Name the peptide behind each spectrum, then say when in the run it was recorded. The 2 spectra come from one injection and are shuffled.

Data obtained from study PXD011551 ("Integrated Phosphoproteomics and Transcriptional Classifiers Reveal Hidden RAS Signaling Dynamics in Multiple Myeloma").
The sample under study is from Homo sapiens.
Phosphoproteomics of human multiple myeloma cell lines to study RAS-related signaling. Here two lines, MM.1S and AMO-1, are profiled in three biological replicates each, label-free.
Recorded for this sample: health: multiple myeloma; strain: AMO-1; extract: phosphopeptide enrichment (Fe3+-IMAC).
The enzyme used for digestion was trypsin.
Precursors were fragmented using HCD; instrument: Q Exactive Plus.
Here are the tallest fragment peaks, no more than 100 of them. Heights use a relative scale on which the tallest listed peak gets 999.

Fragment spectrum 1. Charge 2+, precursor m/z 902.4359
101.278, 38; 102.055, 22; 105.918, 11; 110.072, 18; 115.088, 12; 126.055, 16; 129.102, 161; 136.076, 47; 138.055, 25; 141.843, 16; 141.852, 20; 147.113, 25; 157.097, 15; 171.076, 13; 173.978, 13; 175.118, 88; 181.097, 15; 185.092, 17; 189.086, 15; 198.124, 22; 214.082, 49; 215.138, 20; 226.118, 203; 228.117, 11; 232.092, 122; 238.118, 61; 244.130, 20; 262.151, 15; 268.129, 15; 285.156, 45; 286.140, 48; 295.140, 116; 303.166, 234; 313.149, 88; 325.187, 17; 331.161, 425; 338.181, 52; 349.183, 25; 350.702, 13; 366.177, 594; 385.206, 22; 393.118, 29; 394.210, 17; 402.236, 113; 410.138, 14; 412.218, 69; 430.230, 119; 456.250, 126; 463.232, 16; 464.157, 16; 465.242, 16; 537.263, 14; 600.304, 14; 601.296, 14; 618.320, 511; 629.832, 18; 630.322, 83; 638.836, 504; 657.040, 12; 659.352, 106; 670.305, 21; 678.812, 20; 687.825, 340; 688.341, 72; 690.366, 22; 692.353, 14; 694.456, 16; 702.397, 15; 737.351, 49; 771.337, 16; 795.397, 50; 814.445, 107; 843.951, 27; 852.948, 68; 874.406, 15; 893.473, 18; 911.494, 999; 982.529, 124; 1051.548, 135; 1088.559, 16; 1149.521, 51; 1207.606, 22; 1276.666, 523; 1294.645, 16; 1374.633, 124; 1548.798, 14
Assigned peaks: 175.118 (y(1)) | 262.151 (y(2)) | 349.183 (y(3)) | 618.320 (y(6)) | 814.445 (y(8)) | 911.494 (y(9)) | 456.250 (y(9)^2) | 982.529 (y(10)) | 1149.521 (y(11)) | 1374.633 (y(13)) | 687.825 (y(13)^2) | 737.351 (y(14)^2) | 232.092 (b(3)) | 331.161 (b(4)) | 430.230 (b(5)) | 600.304 (y(6)-18) | 601.296 (y(6)-17) | 893.473 (y(9)-18) | 1051.548 (y(11)-98) | 1276.666 (y(13)-98) | 638.836 (y(13)-98^2) | 678.812 (y(13)-18^2) | 214.082 (b(3)-18) | 313.149 (b(4)-18) | 412.218 (b(5)-18) | 795.397 (b(9)-98) | 1088.559 (b(12)-98) | 303.166 (a(4)) | 402.236 (a(5)) | 129.102 (GV-28 internal) | 157.097 (GV internal) | 198.124 (PQ-28 internal) | 226.118 (PQ internal) | 244.130 (SGV internal) | 325.187 (VPQ internal) | 393.118 (PQS[Phospho] internal)
Leading candidate: SSGVVPQS[Phospho]APPVPTASSR - secure
Elution time: 148.4 minutes

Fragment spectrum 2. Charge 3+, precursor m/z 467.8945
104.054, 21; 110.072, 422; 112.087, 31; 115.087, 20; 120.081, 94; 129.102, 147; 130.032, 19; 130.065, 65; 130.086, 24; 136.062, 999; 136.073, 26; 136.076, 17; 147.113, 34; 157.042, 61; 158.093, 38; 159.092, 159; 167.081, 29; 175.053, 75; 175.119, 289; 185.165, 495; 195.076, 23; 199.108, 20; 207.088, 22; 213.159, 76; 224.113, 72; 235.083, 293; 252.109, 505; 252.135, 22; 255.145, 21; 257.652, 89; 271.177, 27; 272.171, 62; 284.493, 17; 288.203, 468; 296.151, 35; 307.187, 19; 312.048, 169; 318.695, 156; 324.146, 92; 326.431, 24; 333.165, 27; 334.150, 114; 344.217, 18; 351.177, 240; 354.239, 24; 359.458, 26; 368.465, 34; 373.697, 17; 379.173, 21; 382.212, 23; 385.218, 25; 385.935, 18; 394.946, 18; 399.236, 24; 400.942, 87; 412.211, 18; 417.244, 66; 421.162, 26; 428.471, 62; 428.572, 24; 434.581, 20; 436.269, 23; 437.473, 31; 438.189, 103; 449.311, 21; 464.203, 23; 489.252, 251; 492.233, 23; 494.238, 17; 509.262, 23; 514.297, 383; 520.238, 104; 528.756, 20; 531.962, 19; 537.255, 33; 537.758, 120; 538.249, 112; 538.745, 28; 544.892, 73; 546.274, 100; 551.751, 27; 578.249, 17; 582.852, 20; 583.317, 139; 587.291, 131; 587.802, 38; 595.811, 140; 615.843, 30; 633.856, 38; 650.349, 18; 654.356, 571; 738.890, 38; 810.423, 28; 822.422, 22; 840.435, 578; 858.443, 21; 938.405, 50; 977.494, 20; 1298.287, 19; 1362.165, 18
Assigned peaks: 175.119 (y(1)) | 288.203 (y(2)) | 417.244 (y(3)) | 514.297 (y(4)) | 257.652 (y(4)^2) | 938.405 (y(7)) | 213.159 (b(2)) | 158.093 (y(1)-17) | 271.177 (y(2)-17) | 399.236 (y(3)-18) | 583.317 (y(5)-98) | 654.356 (y(6)-98) | 840.435 (y(7)-98) | 977.494 (y(8)-98) | 489.252 (y(8)-98^2) | 546.274 (y(9)-98^2) | 595.811 (y(10)-98^2) | 185.165 (a(2)) | 224.113 (NH-28 internal) | 252.109 (NH internal) | 296.151 (HW-28 internal) | 324.146 (HW internal) | 351.177 (VNH internal) | 438.189 (NHW internal) | 537.255 (VNHW internal) | 110.072 (Imm-H) | 112.087 (Imm-R-17) | 159.092 (Imm-W)
Leading candidate: IVNHWAS[Phospho]PELR - secure
Elution time: 134.7 minutes